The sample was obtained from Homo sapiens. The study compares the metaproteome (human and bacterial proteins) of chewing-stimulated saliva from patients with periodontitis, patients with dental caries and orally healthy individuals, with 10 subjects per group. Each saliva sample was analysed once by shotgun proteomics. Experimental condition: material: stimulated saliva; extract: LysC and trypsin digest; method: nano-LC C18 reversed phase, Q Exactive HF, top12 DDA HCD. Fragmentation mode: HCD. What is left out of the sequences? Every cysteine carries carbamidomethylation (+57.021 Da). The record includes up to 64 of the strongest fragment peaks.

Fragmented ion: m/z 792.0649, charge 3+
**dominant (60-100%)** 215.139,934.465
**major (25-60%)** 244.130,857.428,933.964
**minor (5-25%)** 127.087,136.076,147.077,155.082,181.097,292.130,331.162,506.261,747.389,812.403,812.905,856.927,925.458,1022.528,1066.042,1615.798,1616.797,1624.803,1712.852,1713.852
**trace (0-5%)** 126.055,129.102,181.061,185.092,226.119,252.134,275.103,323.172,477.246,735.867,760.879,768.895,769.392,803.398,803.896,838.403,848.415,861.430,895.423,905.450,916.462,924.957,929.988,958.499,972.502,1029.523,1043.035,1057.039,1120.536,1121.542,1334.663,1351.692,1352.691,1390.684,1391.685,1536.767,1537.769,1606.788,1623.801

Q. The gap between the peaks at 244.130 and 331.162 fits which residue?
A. Delta = 87.032; match: serine (S) (residue mass 87.032).

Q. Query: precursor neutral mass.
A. The calculation (m/z − 1.00728) × 3 returns 2373.173 Da.

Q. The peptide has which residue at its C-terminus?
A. Q = glutamine.

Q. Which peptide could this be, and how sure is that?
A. PGKPQGPPPQGGRPQGPPQGQSPQ
Estimated probability: 0.90

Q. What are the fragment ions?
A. 127.09 [a(2)], 147.08 [y(1)], 155.08 [b(2)], 185.09 [int SP], 226.12 [y(2)-H2O], 244.13 [y(2)], 252.13 [int GPP], 323.17 [b(7)-NH3++], 331.16 [y(3)], 477.25 [int PQGPP], 838.40 [y(8)], 848.42 [y(17)-NH3++], 856.93 [y(17)++], 857.43 [y(17)++ isotope], 895.42 [y(9)], 905.45 [y(18)++], 924.96 [y(19)-H2O++], 925.46 [y(19)-NH3++], 929.99 [b(19)++], 933.96 [y(19)++], 934.47 [y(19)++ isotope], 958.50 [b(20)++], 1022.53 [b(21)++], 1057.04 [b(22)-H2O++], 1066.04 [b(22)++], 1120.54 [y(11)], 1121.54 [y(11) isotope], 1390.68 [y(14)], 1391.69 [y(14) isotope], 1615.80 [y(16)], 1616.80 [y(16) isotope], 1712.85 [y(17)], 1713.85 [y(17) isotope]

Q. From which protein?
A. Salivary acidic proline-rich phosphoprotein 1/2 (PRH1, P02810), residues 143 to 166.

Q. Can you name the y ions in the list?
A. y1, y2, y3, y8, y9, y11, y14, y16, y17, y18 and y19.